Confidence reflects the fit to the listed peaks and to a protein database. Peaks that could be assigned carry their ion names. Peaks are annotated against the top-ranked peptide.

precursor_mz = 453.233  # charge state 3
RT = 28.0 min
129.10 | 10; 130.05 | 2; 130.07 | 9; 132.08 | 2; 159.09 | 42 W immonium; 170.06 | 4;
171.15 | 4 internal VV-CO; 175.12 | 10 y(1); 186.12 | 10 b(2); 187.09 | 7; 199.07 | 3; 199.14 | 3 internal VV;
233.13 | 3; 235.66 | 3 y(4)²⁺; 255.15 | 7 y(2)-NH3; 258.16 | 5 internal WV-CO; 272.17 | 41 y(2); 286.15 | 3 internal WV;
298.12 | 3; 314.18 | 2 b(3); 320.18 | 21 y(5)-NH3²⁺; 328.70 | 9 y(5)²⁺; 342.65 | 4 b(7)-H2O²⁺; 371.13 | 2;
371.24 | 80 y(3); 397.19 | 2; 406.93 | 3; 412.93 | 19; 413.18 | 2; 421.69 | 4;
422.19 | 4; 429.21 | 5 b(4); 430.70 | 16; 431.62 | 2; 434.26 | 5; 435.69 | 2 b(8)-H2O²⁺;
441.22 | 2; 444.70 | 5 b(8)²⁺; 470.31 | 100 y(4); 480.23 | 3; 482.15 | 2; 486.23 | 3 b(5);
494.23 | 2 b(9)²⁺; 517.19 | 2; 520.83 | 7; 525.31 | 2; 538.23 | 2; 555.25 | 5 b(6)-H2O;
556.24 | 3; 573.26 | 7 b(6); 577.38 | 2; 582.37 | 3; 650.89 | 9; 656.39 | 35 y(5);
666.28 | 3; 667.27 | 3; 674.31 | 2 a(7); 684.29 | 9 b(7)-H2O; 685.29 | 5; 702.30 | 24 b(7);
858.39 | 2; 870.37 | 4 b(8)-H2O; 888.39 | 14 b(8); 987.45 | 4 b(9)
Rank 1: GKQDGSEWVVPR
Posterior probability: 99%
PTMs: none
Elemental formula: C59H92N18O19
Theoretical neutral mass: 1356.6786 Da
Explained intensity: 75%
Neutral mass: 1356.677 Da
Residues whose order the peaks leave open: G1-K2

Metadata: Experimental condition: run type: standard. Dissociation method: HCD. No biological sample was used; the peptides were synthesised.